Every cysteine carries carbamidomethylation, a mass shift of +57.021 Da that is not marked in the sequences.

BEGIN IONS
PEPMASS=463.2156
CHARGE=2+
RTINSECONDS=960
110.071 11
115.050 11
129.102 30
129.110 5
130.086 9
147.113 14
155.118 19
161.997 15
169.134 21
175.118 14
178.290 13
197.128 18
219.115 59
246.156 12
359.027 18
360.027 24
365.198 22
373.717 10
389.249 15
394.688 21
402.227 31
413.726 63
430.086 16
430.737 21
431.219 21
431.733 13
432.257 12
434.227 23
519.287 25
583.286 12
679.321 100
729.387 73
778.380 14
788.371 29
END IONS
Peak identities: y_1 +R = 175.118, y_2 +A = 246.156, y_4 +SV = 432.257, y_5 +S = 519.287, y_6 +C = 679.321, y_7 +V = 778.380, a_2 = 219.115
Match: M(+15.99)VCSSVAR
Estimated probability: 99%
Theoretical neutral mass: 924.4157 Da; Precursor error: +1.0 ppm; Matched intensity: 29%; Bond coverage: 6 of 7; Neutral mass: 924.417 Da

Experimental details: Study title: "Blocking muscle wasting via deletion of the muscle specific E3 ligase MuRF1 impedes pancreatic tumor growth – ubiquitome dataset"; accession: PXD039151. organism=Mus musculus. Sample conditions: material: tibialis anterior muscle (pooled); extract: diGly (K-ε-GG) ubiquitin remnant peptide enrichment. The enzyme used for digestion was trypsin. Setup: Orbitrap Fusion Lumos, HCD.